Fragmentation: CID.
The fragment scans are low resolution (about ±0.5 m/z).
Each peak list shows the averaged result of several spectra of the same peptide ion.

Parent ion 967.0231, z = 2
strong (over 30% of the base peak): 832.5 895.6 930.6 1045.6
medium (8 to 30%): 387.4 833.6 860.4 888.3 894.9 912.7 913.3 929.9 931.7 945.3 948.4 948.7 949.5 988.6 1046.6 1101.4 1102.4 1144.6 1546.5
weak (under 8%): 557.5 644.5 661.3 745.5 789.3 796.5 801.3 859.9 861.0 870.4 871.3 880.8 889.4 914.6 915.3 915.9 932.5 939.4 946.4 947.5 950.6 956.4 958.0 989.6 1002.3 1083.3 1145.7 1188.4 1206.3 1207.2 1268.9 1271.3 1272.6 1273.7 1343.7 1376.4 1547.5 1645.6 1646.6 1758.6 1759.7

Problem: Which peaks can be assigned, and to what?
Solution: 387.4 (y3 +VIR); 557.5 (y5 +GI); 644.5 (y6 +S); 745.5 (y7 +T); 832.5 (y8 +S); 988.6 (y10 +GV); 1045.6 (y11 +G); 1144.6 (y12 +V); 1343.7 (y14 +AQ); 661.3 (b6); 789.3 (b7 +Q); 888.3 (b8 +V); 945.3 (b9 +G); 1002.3 (b10 +G); 1101.4 (b11 +V); 1188.4 (b12 +S); 1546.5 (b16); 914.6 (y9-NH3); 870.4 (b8-H2O); 860.4 (a8); 958.0 (precursor-H2O++); 833.6 (y8 iso1); 889.4 (b8 iso1); 946.4 (b9 iso1); 989.6 (y10 iso1); 1046.6 (y11 iso1); 1102.4 (b11 iso1); 1145.7 (y12 iso1); 1547.5 (b16 iso1)

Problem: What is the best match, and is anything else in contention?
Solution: EFIEAAQVGGVSTSGIVIR
Est. probability: 0.99
Next best: none